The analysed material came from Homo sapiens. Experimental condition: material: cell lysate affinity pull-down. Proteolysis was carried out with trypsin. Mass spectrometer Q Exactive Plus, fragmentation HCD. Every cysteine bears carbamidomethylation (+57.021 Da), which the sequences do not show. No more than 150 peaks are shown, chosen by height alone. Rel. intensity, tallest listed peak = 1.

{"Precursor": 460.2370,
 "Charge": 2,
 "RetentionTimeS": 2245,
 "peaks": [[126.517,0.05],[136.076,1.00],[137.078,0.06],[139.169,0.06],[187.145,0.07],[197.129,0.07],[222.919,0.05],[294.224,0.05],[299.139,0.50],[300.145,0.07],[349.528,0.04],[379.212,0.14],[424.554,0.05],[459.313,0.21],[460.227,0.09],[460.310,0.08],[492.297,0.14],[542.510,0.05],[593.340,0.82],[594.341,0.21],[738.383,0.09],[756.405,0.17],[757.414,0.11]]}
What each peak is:
379.212,y3 +FGR
492.297,y4 +L
593.340,y5 +T
756.405,y6 +Y
738.383,y6-H2O
299.139,a2
136.076,Imm-Y
137.078,Imm-Y isotope
300.145,a2 isotope
594.341,y5 isotope
757.414,y6 isotope
Top hit: YYTLFGR - secure, 99%
Modified residues: none
Calculated monoisotopic mass: 918.4600 Da
Error: -0.5 ppm
Intensity explained: 79%
Backbone bonds with an ion: 4 of 6
Species: Homo sapiens
Observed mass: 918.459 Da
Residues whose order the peaks leave open: F5-R7